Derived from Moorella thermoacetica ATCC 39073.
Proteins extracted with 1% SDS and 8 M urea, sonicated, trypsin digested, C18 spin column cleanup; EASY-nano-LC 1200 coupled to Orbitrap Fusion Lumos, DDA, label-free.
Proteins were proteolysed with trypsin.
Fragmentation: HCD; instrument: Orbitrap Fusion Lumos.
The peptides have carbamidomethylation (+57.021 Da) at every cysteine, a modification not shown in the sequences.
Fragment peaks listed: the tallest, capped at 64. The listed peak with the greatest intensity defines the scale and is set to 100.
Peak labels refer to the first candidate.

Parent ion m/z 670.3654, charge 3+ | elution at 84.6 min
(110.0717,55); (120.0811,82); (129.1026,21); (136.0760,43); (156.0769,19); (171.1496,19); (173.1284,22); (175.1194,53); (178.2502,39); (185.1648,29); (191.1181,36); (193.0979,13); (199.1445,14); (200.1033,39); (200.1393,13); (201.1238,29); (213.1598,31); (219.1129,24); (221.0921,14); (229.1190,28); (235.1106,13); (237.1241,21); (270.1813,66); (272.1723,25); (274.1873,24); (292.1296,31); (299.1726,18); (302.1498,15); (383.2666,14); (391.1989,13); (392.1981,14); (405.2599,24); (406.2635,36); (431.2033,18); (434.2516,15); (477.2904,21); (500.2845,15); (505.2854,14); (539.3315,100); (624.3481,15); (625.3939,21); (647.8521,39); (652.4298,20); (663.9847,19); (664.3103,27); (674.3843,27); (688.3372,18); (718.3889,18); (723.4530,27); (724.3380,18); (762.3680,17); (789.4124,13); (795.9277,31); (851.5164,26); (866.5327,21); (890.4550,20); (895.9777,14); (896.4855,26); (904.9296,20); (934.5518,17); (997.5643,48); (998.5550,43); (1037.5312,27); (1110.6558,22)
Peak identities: 175.1194 y1 +R | 866.5327 y7 | 997.5643 y8 +M | 1110.6558 y9 +L | 795.9277 y13^2+ | 895.9777 y15^2+ +TV | 219.1129 b2 +FA | 762.3680 b7 | 302.1498 b3-18 | 191.1181 a2 | 110.0717 Imm-H | 120.0811 Imm-F | 896.4855 y15^2+ isotope
Ranking:
* FATVIDDHLMQISHIIR: 75%
* another sequence or form: 25%
Measured neutral mass: 2008.074 Da